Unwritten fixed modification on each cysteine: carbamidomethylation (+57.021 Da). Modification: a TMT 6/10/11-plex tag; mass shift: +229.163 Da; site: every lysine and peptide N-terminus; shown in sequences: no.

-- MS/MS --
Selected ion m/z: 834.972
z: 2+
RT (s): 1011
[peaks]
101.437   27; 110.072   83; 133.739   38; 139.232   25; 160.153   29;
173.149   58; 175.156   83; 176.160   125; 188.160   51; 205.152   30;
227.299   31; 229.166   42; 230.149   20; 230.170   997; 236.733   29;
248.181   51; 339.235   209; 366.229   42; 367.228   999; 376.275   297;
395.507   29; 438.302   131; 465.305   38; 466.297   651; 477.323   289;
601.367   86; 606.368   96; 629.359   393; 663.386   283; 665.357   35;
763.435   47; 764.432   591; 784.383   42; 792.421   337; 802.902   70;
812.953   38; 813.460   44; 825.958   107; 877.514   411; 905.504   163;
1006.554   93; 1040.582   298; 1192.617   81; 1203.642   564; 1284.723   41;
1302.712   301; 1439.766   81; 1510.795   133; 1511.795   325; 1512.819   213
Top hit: HVYYITGETK [99%]
Chemical formula: C72[13C]8H123N15[15N]2O21 | Intensity explained: 80% | Backbone bonds with an ion: 9 of 9 | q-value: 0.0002 | Protein: Heat shock protein HSP 90-alpha (HSP90AA1, P11501) | Taxon: Gallus gallus | Neutral mass: 1667.929 Da
Marked peaks:
- 110.072: imm. H
- 230.170: tag ion
- 339.235: a1
- 367.228: b1
- 376.275: y1
- 438.302: a2
- 466.297: b2
- 477.323: y2
- 601.367: a3
- 606.368: y3
- 629.359: b3
- 663.386: y4
- 764.432: y5
- 792.421: b4
- 825.958: precursor-H2O++
- 877.514: y6
- 905.504: b5
- 1006.554: b6
- 1040.582: y7
- 1192.617: b8
- 1203.642: y8
- 1302.712: y9

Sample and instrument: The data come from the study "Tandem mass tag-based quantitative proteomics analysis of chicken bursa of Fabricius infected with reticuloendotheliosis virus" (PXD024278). Sample species: Gallus gallus. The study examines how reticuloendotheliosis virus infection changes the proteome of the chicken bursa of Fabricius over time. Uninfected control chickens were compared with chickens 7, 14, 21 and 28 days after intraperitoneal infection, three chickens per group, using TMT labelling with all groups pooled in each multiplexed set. The sample: strain: specific-pathogen-free chicken; material: bursa of Fabricius; fraction: 5. Peptides were produced with trypsin as the protease. Fragment spectra were generated by HCD and measured on Q Exactive Plus.